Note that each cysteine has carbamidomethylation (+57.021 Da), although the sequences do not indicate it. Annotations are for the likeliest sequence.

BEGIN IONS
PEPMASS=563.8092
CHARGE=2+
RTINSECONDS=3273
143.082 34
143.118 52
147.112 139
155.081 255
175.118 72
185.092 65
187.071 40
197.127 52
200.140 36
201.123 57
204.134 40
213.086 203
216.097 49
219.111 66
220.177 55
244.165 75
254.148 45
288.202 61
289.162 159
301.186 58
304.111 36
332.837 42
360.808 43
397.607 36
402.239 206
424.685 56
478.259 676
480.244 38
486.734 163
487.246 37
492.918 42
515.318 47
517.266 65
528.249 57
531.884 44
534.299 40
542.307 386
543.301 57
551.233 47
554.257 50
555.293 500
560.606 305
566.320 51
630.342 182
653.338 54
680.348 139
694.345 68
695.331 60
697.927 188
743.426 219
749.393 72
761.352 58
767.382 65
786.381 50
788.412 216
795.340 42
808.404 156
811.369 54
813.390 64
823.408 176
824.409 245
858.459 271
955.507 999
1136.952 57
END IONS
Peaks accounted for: y1 at 147.112, y2 at 244.165, y3 at 301.186, y4 at 402.239, y5 at 515.318, y6 at 630.342, y7 at 743.426, y8 at 858.459, y9 at 955.507, y9++ at 478.259, b4-NH3 at 480.244, parent-NH3++ at 555.293, internal GP at 155.081, internal PD-CO at 185.092, internal PD at 213.086
Best hit: [Carbamyl]-KPDIDITGPK
Match probability: 99%
Also possible: none found
Mass error: +0.8 ppm; Protein: Neuroblast differentiation-associated protein AHNAK (AHNAK, Q09666); Position in protein: 3375-3384; Observed mass: 1125.604 Da

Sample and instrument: The sample comes from Homo sapiens. The sample: strain: NB4; material: cells; medium: RPMI-1640; method: label-free nanoLC-MS/MS, Q Exactive, Top10 HCD. Digestion protease: trypsin. Fragmentation method: HCD.